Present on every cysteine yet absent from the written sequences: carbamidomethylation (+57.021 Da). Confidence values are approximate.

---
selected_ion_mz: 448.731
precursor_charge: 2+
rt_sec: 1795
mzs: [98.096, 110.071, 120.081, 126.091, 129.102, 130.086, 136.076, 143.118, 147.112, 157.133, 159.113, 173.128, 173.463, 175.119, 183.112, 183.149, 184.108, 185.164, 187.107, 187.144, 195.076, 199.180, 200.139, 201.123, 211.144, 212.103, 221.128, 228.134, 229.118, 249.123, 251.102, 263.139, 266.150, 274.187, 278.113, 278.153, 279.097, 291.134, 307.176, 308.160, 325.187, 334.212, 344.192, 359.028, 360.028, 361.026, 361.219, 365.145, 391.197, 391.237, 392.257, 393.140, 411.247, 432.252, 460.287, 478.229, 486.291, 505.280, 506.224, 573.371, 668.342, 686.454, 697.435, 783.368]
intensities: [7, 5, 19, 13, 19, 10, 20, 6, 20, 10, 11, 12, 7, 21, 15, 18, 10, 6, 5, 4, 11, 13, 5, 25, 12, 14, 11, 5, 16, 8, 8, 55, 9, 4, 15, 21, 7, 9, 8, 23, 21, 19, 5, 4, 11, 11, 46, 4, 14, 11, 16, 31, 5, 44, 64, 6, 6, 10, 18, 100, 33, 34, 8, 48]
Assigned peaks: y1 +K 147.112, y2 +M 278.153, y3 +L 391.237, y4 +N 505.280, y5 +Y 668.342, y6 +D 783.368, b2 +LD 229.118, b4 +YN 506.224, y1-H2O 129.102, y1-NH3 130.086, a2 201.123, a4 478.229, int(YNL) 391.197, int(DYN) 393.140, Imm-Y 136.076
Match: LDYNLMK [99%]
Mods: none; Formula: C40H65N9O12S; Calculated mass: 895.4473 Da; Matched intensity: 28%; Bond coverage: 6 of 6; Order not shown by the fragments: none

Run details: The protein sample was treated with trypsin for digestion. Run on Orbitrap Fusion, fragmented with HCD.